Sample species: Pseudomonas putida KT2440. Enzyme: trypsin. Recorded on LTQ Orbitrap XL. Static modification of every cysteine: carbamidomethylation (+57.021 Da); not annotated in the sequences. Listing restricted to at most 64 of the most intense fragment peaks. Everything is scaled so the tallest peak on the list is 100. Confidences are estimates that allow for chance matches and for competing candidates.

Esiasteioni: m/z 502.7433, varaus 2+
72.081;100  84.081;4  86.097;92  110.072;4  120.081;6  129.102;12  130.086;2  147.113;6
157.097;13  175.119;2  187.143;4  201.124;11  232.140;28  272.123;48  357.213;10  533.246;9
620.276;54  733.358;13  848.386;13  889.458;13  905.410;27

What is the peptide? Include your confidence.
VGDISWDGR
Certainty: firm
Other possibilities: none in contention

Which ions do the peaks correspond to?
  175.119 y1
  232.140 y2
  533.246 y4
  620.276 y5
  733.358 y6
  848.386 y7
  905.410 y8
  157.097 b2
  272.123 b3
  129.102 a2
  201.124 internal IS
  72.081 V immonium
  86.097 L/I immonium

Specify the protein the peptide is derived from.
DUF945 domain-containing protein (PP_1230, Q88NH9), residues 285 to 293.

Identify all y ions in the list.
y1, y2, y4, y5, y6, y7 and y8.